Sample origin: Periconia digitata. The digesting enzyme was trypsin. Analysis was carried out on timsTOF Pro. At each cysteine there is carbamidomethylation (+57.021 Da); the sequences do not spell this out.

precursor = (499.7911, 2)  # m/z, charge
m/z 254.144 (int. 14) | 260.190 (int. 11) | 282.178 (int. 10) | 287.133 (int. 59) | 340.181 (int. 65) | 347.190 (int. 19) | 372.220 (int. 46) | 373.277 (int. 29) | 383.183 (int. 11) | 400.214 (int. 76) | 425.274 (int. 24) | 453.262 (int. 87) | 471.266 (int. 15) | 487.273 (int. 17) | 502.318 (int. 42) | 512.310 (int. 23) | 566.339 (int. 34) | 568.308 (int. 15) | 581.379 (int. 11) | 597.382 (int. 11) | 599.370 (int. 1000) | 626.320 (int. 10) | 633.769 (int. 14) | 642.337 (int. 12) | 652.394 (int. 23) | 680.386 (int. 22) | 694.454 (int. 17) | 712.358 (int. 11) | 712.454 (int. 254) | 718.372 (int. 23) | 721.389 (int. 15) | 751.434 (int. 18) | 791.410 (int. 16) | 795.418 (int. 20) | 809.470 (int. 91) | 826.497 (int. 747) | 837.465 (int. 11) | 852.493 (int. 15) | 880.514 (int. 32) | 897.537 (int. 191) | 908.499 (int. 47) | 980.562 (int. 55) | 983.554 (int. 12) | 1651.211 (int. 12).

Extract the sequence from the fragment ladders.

The precursor ion (m/z 499.7911, charge 2+) has a neutral mass of 997.568 Da.

y ladder as read from the C-terminus, with water plus a proton (19.018) as the base:
y2 260.190: +241.172 = a gap, perhaps K + L/I
y3 373.277: +113.087 = L/I
y4 502.318: +129.041 = E
y5 599.370: +97.052 = P
y6 712.454: +113.084 = L/I
y7 826.497: +114.043 = N
y8 897.537: +71.040 = A
From the last y ion to the whole peptide (MH+): 101.04 = T

b-ion ladder, read starting at the N-terminus, from a single proton (1.007):
b? 287.133: +286.126 = unidentified residues
b? 400.214: +113.081 = L/I
b? 626.320: +226.106 = a gap, perhaps E + P
Beyond the last b ion, up to the whole peptide (MH+, less water): 354.24 = unidentified residues

From these steps alone: TANLPEL[gap 241.172]. Leu and Ile weigh the same, so both are written L.

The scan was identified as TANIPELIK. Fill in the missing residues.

241.172: IK, 241.179 by calculation
Calculated mass 997.581 Da; observed 997.568 Da.

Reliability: confident, 99%
Peak annotations: {"260.190": "y2", "373.277": "y3", "502.318": "y4", "599.370": "y5", "712.454": "y6", "826.497": "y7", "897.537": "y8", "287.133": "b3", "400.214": "b4", "626.320": "b6", "694.454": "y6-18", "809.470": "y7-17", "880.514": "y8-17", "383.183": "b4-17", "721.389": "b7-18", "372.220": "a4", "340.181": "int IPE"}